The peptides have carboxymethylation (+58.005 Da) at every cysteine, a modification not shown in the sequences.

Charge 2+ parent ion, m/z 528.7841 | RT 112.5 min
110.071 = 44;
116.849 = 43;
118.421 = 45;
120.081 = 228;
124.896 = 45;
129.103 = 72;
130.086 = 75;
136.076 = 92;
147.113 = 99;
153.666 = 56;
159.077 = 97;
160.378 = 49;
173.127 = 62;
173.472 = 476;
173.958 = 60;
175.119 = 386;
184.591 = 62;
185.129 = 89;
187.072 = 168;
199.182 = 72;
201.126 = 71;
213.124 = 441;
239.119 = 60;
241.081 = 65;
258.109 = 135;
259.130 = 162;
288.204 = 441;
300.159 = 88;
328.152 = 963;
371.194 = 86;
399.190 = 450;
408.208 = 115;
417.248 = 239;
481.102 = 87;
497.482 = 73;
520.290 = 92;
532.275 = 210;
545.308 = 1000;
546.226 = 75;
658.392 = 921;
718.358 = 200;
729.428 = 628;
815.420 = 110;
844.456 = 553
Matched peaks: y4 (545.308) | b3 (328.152) | y5 (658.392) | y6 (729.428) | y7 (844.456) | b4 (399.190) | y2 (288.204) | b2 (213.124) | y1 (175.119) | y3 (417.248) | AD internal (187.072) | QE internal (258.109) | AD-CO internal (159.077) | a2 (185.129) | a3 (300.159) | a4 (371.194)
First choice: [Formyl]-LADALQELR
Confidence: highly likely, 90%
Runners-up: none
Mods: formylation on the N-terminus | Molecular formula: C45H77N13O16 | Precursor mass error: -7.1 ppm | Intensity explained: 70% | Observed mass: 1055.554 Da | Stretches of unproven order: L1-A2

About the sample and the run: Sample from Sus scrofa. The sample: material: vocal fold; treatment: decellularized. The peptides result from digestion with trypsin. What were the spectra measured on? Orbitrap Fusion.